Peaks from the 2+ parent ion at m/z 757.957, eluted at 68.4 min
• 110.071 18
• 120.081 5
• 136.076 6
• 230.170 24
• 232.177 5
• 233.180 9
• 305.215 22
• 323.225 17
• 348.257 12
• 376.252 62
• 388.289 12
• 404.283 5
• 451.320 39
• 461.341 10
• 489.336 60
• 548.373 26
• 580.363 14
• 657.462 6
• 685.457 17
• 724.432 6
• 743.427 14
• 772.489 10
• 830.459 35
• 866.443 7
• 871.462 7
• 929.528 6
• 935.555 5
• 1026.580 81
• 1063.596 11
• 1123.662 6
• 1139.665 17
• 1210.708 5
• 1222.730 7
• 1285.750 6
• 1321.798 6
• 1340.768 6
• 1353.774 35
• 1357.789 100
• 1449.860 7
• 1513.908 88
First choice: (+304.21)-ALPVSYEK(+304.21)
ID confidence: very strong
Could also be: none close
PTMs: a TMTpro tag on the N-terminus and a TMTpro tag on K8
Formula: C58[13C]14H117N11[15N]4O19
Intensity explained: 50%
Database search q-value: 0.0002
Source protein: Complement component C9 (C9, Q62930)
Residues: 327-334
Protein's organism: Rattus norvegicus
Fragment annotation:
imm Y: 136.08
whole tag: 305.22
a(1)+: 348.26
b(1)+: 376.25
y(1)+: 451.32
a(2)+: 461.34
b(2)+: 489.34
y(2)+: 580.36
a(4)+: 657.46
b(4)+: 685.46
y(3)+: 743.43
b(5)+: 772.49
y(4)+: 830.46
y(5)+: 929.53
b(6)+: 935.56
y(6)+: 1026.58
y(7)+: 1139.67

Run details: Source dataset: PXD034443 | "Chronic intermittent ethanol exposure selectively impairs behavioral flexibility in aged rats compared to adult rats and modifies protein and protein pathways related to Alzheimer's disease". This one is from Rattus norvegicus. The sample: material: hippocampus; time: young adult (8 weeks old at start); tmt mix: ethanol gavage and water gavage rats; fraction: 9. enzyme=trypsin. Instrument = Q Exactive HF.